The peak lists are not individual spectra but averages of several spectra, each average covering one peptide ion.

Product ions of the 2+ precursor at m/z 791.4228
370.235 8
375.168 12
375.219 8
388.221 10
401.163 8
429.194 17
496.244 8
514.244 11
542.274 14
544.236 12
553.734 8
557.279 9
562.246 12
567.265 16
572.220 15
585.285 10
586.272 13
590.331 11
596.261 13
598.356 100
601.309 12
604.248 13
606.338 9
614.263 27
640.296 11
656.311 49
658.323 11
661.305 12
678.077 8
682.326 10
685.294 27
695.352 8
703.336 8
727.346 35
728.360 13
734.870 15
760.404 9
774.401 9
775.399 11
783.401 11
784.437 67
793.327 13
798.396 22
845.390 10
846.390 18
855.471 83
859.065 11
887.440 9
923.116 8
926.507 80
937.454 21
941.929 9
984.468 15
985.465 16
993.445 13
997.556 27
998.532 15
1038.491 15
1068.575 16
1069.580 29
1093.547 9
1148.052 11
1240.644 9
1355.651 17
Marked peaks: 388.221 y3 | 401.163 LDGD internal | 496.244 b5-H2O | 514.244 b5 | 557.279 a6 | 567.265 b6-H2O | 585.285 b6 | 598.356 y5 | 656.311 b7 | 727.346 b8 | 728.360 b8 iso1 | 734.870 y14^2+ | 784.437 y6 | 798.396 b9 | 855.471 y7 | 926.507 y8 | 984.468 b10 | 985.465 b10 iso1 | 997.556 y9 | 1068.575 y10 | 1240.644 y12 | 1355.651 y13
Peptide call: LLDGDAAAAWPINVR
ID confidence: 0.99
PTMs: none; Elemental formula: C71H112N20O21; Theoretical neutral mass: 1580.8311 Da; Matched intensity: 55%; Residues whose order the peaks leave open: G4-D5, P11-I12, N13-R15

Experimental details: In terms of species, the sample is from Zea mays. Ion dissociation was performed by CID.